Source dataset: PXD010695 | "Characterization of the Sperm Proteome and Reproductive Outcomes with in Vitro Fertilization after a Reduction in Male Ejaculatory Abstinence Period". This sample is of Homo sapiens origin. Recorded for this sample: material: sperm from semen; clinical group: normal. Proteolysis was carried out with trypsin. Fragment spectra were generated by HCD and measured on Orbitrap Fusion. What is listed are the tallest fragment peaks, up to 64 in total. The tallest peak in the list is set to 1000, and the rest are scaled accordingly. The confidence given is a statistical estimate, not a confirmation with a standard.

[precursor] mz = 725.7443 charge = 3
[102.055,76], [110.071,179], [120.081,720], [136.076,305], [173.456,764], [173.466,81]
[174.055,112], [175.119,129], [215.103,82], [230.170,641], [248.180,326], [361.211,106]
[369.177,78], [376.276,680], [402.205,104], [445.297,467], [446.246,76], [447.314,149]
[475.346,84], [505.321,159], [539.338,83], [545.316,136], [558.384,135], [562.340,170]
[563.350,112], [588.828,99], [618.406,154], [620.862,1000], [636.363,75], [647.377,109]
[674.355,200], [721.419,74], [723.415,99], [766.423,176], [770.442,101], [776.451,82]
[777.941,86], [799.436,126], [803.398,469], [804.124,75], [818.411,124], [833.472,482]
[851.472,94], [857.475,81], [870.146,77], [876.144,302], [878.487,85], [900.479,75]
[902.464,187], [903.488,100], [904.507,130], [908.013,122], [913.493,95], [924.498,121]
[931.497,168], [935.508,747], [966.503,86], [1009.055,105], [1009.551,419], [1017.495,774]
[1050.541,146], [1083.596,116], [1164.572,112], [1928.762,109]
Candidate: (tmt)-MIFFK(tmt)DGLEMEK(tmt) [0.99]
Formula: C92[13C]12H166N17[15N]3O25S2
Calculated monoisotopic mass: 2174.2088 Da
Precursor error: +1.0 ppm
Explained intensity: 37%
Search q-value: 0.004
Protein: Translationally-controlled tumor protein (TPT1, P13693)
Position in protein: 160-171
Observed mass: 2174.211 Da
Order taken from the database: F4-K5, L8-E9
Fragment ions:
ion	m/z
imm E	102.055
imm F	120.081
intact tag	230.170
b1	361.211
y1	376.276
y2	505.321
b5(2+)	563.350
b6(2+)	620.862
y3	636.363
b9(2+)	770.442
y9(2+)	777.941
y10(2+)	851.472
y5	878.487
b11(2+)	900.479
y11(2+)	908.013
y6	935.508
y7	1050.541